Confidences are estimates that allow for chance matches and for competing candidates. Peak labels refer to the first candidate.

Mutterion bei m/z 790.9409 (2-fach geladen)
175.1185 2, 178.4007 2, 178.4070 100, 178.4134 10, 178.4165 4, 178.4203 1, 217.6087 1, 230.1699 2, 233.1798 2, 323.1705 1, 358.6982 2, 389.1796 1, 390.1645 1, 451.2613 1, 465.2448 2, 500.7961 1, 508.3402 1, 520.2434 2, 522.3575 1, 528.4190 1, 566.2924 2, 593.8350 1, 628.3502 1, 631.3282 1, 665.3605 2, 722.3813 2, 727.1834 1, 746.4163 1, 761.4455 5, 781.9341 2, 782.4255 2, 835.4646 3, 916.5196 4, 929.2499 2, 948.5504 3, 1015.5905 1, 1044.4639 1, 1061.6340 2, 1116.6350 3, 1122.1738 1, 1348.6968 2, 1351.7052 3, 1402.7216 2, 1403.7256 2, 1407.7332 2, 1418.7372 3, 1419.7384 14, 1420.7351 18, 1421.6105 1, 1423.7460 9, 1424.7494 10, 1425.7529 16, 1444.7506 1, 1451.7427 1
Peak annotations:
y1 175.1185
y4-NH3 389.1796
b1 465.2448
y5 520.2434
b2 566.2924
b3 665.3605
b4 722.3813
y7 746.4163
prec-H2O²⁺ 781.9341
prec-NH3²⁺ 782.4255
b5 835.4646
y9 916.5196
b6 948.5504
y10 1015.5905
b7 1061.6340
y11 1116.6350
First choice: [TMTpro]-C[Carbamidomethyl]TVGILINSGSR
Confidence: fairly high, 90%
Modified residues: a TMTpro tag on the N-terminus and carbamidomethylation on C1
Precursor mass error: -0.3 ppm
Explained intensity: 13%
Cleavages seen: 8 of 11
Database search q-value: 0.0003
Source protein: Mitochondrial-processing peptidase subunit alpha (PMPCA, Q10713)
Position in protein: 88-99
Protein's organism: Homo sapiens
Observed mass: 1579.867 Da
Cleavage: one end was not made by the enzyme
Stretches of unproven order: N8-S11

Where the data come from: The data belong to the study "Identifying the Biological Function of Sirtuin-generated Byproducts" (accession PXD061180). Species of origin: Homo sapiens. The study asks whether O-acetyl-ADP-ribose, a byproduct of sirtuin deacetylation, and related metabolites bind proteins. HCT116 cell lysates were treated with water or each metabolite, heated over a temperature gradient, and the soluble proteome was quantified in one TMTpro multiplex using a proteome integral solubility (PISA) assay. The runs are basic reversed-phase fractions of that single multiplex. Experimental condition: strain: HCT116; material: cell lysate; extract: soluble fraction after 48-58 °C heat gradient; multiplexed treatments: water control, O-acetyl-ADP-ribose, ADP-ribose, nicotinamide, NAD, AMP (1 mM each). Protein cleavage by trypsin. Fragmentation was carried out by HCD, with Orbitrap Fusion Lumos as the instrument.